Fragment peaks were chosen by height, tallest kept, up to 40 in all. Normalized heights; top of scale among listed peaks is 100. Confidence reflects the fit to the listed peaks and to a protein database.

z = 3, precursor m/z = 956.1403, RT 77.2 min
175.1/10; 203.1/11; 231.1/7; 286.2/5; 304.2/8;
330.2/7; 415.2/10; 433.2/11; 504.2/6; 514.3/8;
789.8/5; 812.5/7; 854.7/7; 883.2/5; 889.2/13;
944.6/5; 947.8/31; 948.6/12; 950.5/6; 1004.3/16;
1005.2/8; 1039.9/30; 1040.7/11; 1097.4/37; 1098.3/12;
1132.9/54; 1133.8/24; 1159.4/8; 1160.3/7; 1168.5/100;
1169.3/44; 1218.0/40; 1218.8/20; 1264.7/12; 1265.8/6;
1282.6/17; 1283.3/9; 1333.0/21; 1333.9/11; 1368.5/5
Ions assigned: 175.1 is a2 | 203.1 is b2 | 286.2 is b3-H2O | 304.2 is b3 | 415.2 is b4-H2O or y4-H2O | 433.2 is y4 or b4 | 504.2 is a5 | 514.3 is b5-H2O | 789.8 is y14^2 | 854.7 is y15^2 | 889.2 is y25^3 | 947.8 is y17^2 | 950.5 is p-H2O^3 | 1004.3 is y18^2 | 1039.9 is y19^2 | 1097.4 is y20^2 | 1132.9 is y21^2 | 1168.5 is y22^2 | 1218.0 is y23^2 or b23^2 | 1264.7 is y12 | 1265.8 is y12 M+1 | 1282.6 is y24^2 | 1333.0 is y25^2 | 1368.5 is y26^2
Best candidate: MATEVAADALGEEWKGYVVRISGGNDK [99%]
Molecular formula: C124H196N34O42S
Calculated monoisotopic mass: 2865.3967 Da
Mass error: +0.8 ppm
Bond coverage: 12 of 26
Source protein: Small ribosomal subunit protein eS6 (RPS6, P62753)
Order not shown by the fragments: E4-V5, G11-E12, W14-K15, G16-K27

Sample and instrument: Sample: Homo sapiens. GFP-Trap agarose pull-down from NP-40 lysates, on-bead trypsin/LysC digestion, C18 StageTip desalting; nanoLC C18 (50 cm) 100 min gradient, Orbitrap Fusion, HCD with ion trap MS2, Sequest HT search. Digestion: trypsin. Instrument: Orbitrap Fusion, HCD. Fragment tolerance: 0.5 m/z.